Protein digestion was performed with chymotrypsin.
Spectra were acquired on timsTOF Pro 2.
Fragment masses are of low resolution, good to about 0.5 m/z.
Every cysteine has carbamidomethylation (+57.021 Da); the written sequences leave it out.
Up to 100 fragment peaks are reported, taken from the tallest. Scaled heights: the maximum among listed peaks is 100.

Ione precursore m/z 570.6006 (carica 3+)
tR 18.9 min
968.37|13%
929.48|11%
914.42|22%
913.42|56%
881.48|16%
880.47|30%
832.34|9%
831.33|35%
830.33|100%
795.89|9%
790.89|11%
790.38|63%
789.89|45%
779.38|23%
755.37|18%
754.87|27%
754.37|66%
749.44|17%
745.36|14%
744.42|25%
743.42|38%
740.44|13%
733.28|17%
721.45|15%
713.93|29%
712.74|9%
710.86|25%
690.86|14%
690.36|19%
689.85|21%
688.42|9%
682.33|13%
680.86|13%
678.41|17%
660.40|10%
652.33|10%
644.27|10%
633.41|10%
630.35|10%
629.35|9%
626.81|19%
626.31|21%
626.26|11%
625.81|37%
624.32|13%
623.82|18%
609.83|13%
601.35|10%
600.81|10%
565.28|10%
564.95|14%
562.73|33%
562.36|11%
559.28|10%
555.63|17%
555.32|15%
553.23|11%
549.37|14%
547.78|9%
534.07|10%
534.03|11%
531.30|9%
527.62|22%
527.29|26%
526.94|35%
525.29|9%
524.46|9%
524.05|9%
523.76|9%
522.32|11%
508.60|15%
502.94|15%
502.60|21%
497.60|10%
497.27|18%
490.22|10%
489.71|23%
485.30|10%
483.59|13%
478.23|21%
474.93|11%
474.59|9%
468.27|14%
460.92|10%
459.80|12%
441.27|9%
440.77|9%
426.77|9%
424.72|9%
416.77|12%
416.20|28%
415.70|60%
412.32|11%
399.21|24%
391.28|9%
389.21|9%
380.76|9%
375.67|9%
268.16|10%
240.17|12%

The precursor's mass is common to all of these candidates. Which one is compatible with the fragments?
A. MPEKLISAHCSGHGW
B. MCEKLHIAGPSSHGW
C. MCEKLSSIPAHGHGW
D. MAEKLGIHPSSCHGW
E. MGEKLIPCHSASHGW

Answer D: MAEKLGIHPSSCHGW. Tally of matched b and y ions: 3 for A, 4 for B, 9 for C, 15 for D and 7 for E.

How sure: very strong
Fragment annotation:
399.21 y3+
559.28 y4+
733.28 y6+
830.33 y7+
415.70 y7++
625.81 y11++
689.85 y12++
754.37 y13++
789.89 y14++
526.94 y14+++
630.35 b6+
743.42 b7+
880.47 b8+
440.77 b8++
831.33 y7+ 13C
881.48 b8+ 13C